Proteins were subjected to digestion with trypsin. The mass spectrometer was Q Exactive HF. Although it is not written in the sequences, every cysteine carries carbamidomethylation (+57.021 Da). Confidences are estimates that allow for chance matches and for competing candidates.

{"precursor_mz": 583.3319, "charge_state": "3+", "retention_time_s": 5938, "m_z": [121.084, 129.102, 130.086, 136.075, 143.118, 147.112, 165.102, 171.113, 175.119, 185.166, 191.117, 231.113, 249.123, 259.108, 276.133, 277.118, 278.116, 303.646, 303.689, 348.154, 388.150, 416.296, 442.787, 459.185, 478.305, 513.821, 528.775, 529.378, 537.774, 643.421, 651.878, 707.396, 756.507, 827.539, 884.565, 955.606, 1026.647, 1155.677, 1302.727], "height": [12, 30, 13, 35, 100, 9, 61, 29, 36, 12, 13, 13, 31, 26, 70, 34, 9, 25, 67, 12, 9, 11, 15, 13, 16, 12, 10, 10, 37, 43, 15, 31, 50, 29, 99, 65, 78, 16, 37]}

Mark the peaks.
y1 +R: 175.119
y3 +LK: 416.296
y4 +L: 529.378
y5 +N: 643.421
y6 +I: 756.507
y7 +A: 827.539
y8 +G: 884.565
y8++: 442.787
y9 +A: 955.606
y9++: 478.305
y10 +A: 1026.647
y10++: 513.821
y11 +E: 1155.677
y12++ +F: 651.878
b2 +GI: 171.113
y13-NH3++: 707.396
a2: 143.118
internal-FE-CO: 249.123
internal-FE-H2O: 259.108
internal-FQ: 276.133
internal-FE: 277.118
internal-FEA: 348.154

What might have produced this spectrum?
GIFQFEAAGAINLLKR
ID confidence: firm

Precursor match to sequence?
The error is -2.4 ppm relative to the theoretical m/z of 583.3333.

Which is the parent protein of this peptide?
DNA polymerase III subunit alpha (IGS65_002345, A0AAX1K3L9), residues 538 to 553.